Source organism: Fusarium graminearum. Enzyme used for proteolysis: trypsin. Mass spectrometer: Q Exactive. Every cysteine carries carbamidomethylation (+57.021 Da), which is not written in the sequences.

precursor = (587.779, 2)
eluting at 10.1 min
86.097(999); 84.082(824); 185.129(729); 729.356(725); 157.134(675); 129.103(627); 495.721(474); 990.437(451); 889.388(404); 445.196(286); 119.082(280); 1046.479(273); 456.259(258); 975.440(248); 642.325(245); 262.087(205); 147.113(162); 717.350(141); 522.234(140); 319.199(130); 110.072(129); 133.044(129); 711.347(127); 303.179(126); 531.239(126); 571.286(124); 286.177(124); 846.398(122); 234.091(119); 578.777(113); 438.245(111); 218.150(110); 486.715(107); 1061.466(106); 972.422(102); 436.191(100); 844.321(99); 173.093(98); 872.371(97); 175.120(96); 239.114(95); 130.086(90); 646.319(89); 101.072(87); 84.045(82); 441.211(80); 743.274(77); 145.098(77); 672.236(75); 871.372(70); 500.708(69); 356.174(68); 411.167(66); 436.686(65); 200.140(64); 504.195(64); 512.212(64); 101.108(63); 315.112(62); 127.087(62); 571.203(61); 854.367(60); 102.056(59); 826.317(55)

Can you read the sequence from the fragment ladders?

The precursor appears at m/z 587.779 with charge 2+; its neutral mass is 1173.543 Da.

In the y series, reading runs from the C-terminus and begins at water plus a proton (19.018):
y1 147.113: +128.095 = K
y2 218.150: +71.037 = A
y3 319.199: +101.049 = T
y4 456.259: +137.060 = H
y5 571.286: +115.027 = D
y6 642.325: +71.039 = A
y7 729.356: +87.031 = S
y8 889.388: +160.032 = C(+57.02)
y9 990.437: +101.049 = T
y10 1061.466: +71.029 = A
From the last y ion to the whole peptide (MH+): 113.08 = L/I

We read the b series from the N-terminus, starting from a proton (1.007):
b2 185.129: +184.122 = possibly A + L/I
b3 286.177: +101.048 = T

Match = LATCSADHTAK, mass (calc.) = 1173.545 Da. Note that the steps do not separate L from I.

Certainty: near certain
Assignments:
84.08,immonium K-NH3
86.10,immonium L/I
101.11,immonium K
110.07,immonium H
129.10,y1-H2O
130.09,y1-NH3
133.04,immonium C(cam)
145.10,internal AT-CO
147.11,y1
157.13,a2
173.09,internal AT
185.13,b2
200.14,y2-H2O
218.15,y2
234.09,internal TC-CO
239.11,internal HT
262.09,internal TC
286.18,b3
319.20,y3
356.17,y7-H2O++
411.17,internal SADH
436.19,y8-H2O++
436.69,y8-NH3++
438.25,y4-H2O
445.20,y8++
456.26,y4
486.72,y9-H2O++
495.72,y9++
522.23,y10-H2O++
531.24,y10++
571.29,y5
578.78,p-H2O++
642.33,y6
711.35,y7-H2O
729.36,y7
871.37,y8-H2O
889.39,y8
972.42,y9-H2O
990.44,y9
1061.47,y10